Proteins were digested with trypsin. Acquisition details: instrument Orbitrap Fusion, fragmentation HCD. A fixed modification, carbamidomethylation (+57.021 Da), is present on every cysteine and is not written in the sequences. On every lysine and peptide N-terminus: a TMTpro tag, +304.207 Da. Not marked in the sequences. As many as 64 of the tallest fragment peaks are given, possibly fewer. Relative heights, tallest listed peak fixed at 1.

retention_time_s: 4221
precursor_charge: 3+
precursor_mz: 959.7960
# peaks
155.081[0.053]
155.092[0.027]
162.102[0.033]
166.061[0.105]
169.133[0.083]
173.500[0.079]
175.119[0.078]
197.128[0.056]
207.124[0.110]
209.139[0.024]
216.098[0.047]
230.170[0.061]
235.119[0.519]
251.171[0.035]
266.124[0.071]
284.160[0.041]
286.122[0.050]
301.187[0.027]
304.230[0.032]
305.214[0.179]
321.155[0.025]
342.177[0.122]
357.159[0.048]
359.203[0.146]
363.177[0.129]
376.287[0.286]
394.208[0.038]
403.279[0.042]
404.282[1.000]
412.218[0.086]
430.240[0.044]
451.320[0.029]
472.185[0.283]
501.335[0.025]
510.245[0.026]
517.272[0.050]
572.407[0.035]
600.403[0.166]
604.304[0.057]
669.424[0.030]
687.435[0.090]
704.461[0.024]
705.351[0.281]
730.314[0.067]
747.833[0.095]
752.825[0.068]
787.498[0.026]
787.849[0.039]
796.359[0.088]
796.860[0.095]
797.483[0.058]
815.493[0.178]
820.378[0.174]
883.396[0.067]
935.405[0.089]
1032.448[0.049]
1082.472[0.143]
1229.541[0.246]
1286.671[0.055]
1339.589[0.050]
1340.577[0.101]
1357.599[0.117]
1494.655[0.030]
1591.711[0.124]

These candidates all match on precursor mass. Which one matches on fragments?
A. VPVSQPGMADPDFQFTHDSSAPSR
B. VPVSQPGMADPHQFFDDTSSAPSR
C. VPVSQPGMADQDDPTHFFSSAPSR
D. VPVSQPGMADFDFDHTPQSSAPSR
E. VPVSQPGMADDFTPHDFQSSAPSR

VPVSQPGMADPHQFFDDTSSAPSR, listed as B. b and y ion matches: 15 for A, 21 for B, 13 for C, 13 for D and 13 for E.

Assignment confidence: near certain
Ions assigned: 155.081 int. PG, 169.133 int. PV-CO, 175.119 y1, 197.128 int. PV, 207.124 int. PH-CO, 216.098 int. SQ, 235.119 int. PH, 266.124 int. HQ, 284.160 int. PVS, 286.122 int. PGM, 305.214 cleaved tag, 342.177 y3-NH3, 357.159 int. PGMA, 359.203 y3, 363.177 int. PHQ, 376.287 a1, 404.282 b1, 412.218 int. PVSQ, 430.240 y4, 472.185 int. PGMAD, 501.335 b2, 510.245 int. PHQF, 517.272 y5, 572.407 a3, 600.403 b3, 604.304 y6, 669.424 b4-H2O, 687.435 b4, 705.351 y7, 747.833 y13(2+), 787.498 a5, 787.849 y14-NH3(2+), 796.359 y14(2+), 796.860 y14(2+) iso1, 797.483 b5-H2O, 815.493 b5, 820.378 y8, 935.405 y9, 1082.472 y10, 1229.541 y11, 1286.671 b10, 1339.589 y12-H2O, 1340.577 y12-NH3, 1357.599 y12, 1494.655 y13, 1591.711 y14